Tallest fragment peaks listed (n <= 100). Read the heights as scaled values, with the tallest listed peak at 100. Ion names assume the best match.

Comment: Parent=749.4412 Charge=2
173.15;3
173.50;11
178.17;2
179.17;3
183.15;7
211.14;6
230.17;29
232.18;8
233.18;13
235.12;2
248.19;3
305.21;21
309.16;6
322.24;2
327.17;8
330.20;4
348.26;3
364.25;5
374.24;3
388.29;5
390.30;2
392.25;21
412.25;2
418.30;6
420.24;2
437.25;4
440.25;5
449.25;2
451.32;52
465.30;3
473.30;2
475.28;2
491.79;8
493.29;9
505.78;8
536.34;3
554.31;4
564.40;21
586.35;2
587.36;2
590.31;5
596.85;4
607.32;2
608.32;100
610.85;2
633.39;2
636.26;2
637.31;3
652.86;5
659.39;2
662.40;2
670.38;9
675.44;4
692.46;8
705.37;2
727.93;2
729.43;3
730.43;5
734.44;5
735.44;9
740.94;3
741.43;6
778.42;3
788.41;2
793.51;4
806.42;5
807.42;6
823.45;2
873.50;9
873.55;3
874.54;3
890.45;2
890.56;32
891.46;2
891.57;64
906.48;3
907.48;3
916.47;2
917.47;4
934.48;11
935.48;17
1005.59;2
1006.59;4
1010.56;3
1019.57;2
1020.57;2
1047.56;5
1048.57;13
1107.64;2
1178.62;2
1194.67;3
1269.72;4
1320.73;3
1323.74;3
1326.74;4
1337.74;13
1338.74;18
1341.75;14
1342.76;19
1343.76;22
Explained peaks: y1 451.32, y2 564.40, y3 692.46, y4 793.51, y5 890.56, y6 1005.59, b1 392.25, b2 493.29, b3 608.32, b4 705.37, b5 806.42, b6 934.48, b7 1047.56, y3-NH3 675.44, b2-H2O 475.28, b3-H2O 590.31, b5-H2O 788.41, b6-H2O 916.47, a1 364.25, a2 465.30, a5 778.42, a6 906.48, a7 1019.57, internal-PTQ-H2O 309.16, internal-PTQ 327.17, internal-PTQI 440.25, whole tag 305.21, a6 13C 907.48, a7 13C 1020.57
Candidate: [+304.2071]-STDPTQIK[+304.2071]
ID confidence: 99%
Mods: a TMTpro tag on the N-terminus and a TMTpro tag on K8
Elemental formula: C53[13C]14H114N12[15N]4O21
Monoisotopic mass: 1496.8696 Da
Intensity explained: 43%
Bonds covered: 7 of 7
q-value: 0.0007
Protein match: AP-3 complex subunit beta (Ap3b2, A0ABK0LE23)
Taxon: Rattus norvegicus

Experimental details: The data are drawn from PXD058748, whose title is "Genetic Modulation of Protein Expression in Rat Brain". The sample was obtained from Rattus norvegicus. Enzymatic digestion was performed using trypsin. Mass spectrometer: Orbitrap Fusion. Fragmentation method: HCD.